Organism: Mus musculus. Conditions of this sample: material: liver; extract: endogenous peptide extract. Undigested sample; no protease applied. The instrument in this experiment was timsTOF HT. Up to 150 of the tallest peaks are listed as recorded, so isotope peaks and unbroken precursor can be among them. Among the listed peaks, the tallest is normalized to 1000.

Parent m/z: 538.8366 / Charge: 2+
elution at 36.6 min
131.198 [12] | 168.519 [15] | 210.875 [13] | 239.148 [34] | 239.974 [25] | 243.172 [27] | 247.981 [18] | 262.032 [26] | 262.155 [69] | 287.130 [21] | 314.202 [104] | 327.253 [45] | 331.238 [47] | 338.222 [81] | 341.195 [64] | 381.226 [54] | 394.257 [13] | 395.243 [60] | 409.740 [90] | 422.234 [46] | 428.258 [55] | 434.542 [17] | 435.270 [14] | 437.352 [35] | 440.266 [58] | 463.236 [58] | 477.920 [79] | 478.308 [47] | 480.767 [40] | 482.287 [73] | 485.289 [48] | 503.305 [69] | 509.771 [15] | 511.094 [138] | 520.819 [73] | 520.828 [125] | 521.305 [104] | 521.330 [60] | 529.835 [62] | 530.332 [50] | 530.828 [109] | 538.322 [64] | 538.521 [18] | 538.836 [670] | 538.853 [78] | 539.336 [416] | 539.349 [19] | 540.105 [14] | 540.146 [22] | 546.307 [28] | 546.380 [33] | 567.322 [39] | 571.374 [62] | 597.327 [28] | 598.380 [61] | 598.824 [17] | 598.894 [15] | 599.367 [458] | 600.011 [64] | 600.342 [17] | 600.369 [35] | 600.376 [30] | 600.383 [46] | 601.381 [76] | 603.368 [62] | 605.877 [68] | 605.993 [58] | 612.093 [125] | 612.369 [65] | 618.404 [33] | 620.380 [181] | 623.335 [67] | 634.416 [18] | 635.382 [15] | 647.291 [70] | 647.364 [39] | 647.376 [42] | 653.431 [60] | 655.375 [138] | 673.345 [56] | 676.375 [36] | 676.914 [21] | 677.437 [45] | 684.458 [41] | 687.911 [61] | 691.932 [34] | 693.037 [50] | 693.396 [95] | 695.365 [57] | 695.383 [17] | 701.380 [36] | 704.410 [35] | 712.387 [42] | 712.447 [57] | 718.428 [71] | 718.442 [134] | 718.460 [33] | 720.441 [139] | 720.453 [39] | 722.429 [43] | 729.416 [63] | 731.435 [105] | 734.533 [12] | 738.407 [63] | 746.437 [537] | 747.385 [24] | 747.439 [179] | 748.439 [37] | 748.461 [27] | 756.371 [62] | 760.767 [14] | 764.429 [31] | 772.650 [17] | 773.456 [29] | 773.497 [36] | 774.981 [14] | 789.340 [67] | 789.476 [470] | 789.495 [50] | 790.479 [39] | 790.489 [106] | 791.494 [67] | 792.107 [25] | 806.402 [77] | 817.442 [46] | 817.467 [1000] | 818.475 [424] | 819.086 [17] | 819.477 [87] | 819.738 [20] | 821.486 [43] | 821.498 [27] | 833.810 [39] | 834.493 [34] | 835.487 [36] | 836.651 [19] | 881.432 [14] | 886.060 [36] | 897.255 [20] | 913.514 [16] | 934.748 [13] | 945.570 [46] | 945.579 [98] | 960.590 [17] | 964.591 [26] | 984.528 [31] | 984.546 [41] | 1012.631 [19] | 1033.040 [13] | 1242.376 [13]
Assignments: 239.148 [b2-NH3], 243.172 [y2-NH3], 314.202 [y3-NH3], 327.253 [a3], 331.238 [y3], 338.222 [b3-NH3], 435.270 [b4-NH3], 463.236 [int PFFA], 478.308 [y4], 529.835 [p-H2O++], 530.332 [p-H2O++ isotope], 538.836 [p++], 539.336 [p++ isotope], 571.374 [a5], 599.367 [b5], 600.369 [b5 isotope], 718.442 [a6], 722.429 [y6], 729.416 [b6-NH3], 746.437 [b6], 747.439 [b6 isotope], 748.439 [b6 2nd isotope], 789.476 [a7], 790.479 [a7 isotope], 817.467 [b7], 818.475 [b7 isotope], 819.477 [b7 2nd isotope], 821.486 [y7], 945.570 [b8]
Best hit: VRVPFFAKL, high
Modified residues: none | Calculated mass: 1075.6542 Da | Mass error: +4.1 ppm | Matched intensity: 48% | Cleavages seen: 6 of 8 | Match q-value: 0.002 | Protein match: Dihydropyrimidine dehydrogenase [NADP(+)] (Dpyd, Q8CHR6) | Residues: 702-710 | Protein's organism: Mus musculus | Neutral mass: 1075.659 Da